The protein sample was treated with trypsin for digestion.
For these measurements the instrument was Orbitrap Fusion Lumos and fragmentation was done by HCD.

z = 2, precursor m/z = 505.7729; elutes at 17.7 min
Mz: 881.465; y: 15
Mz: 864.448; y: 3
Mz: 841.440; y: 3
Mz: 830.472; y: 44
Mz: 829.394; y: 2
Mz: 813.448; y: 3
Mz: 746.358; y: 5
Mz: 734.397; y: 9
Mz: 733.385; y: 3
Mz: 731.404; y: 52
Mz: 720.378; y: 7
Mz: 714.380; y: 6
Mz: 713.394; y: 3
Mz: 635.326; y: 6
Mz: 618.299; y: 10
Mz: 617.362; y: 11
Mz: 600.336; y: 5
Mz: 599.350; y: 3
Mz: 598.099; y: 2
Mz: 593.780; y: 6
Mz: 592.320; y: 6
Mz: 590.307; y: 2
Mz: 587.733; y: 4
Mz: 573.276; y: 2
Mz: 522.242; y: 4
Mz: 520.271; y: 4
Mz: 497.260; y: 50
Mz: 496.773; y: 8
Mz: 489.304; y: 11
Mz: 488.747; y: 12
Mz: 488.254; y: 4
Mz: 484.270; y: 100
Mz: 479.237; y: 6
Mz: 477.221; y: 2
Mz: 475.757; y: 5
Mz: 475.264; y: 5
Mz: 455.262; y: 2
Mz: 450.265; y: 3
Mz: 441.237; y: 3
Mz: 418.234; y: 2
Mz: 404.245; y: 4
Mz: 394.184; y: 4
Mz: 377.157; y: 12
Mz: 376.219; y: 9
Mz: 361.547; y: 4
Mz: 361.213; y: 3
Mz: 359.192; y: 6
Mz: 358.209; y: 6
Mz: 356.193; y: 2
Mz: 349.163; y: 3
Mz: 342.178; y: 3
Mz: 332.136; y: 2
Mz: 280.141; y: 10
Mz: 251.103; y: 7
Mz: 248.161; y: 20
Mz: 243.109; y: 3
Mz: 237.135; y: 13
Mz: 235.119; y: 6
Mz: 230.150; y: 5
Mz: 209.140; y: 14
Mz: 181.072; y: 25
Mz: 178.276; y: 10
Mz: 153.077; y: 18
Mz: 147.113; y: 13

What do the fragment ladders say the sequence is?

Converting the precursor at m/z 505.7729 (2+) to neutral mass gives 1009.531 Da.

Take water plus a proton (19.018) as the start and read the y series from the C-terminus:
y1 147.113: +128.095 = K
y2 248.161: +101.048 = T
y3 376.219: +128.058 = Q
y4 489.304: +113.085 = L/I
y5 617.362: +128.058 = Q
y6 731.404: +114.042 = N
y7 830.472: +99.068 = V
Step from the last y ion to MH+: 180.07 = H with the terminal +43.01

b series, read from the N-terminus, beginning at a proton (1.007):
b1 181.072: +180.065 = H with the terminal +43.01
b2 280.141: +99.069 = V
b3 394.184: +114.043 = N
b4 522.242: +128.058 = Q
b5 635.326: +113.084 = L/I
Last b ion to MH+ minus water: 357.20 = residues not identified by this step

Peptide matched to the spectrum: [+43.0058]-HVNQLQTK, computed mass 1009.530 Da. Telling L from I takes more than these masses.

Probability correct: 90%
Fragment ions: 147.113 y1; 153.077 a1; 181.072 b1; 230.150 y2-H2O; 243.109 int NQ; 248.161 y2; 280.141 b2; 342.178 int VNQ; 356.193 int NQL; 358.209 y3-H2O; 359.192 y3-NH3; 376.219 y3; 377.157 b3-NH3; 394.184 b3; 455.262 int VNQL; 489.304 y4; 496.773 parent-H2O^2; 497.260 parent-NH3^2; 522.242 b4; 599.350 y5-H2O; 600.336 y5-NH3; 617.362 y5; 618.299 b5-NH3; 635.326 b5; 713.394 y6-H2O; 714.380 y6-NH3; 731.404 y6; 746.358 b6-NH3; 813.448 y7-NH3; 830.472 y7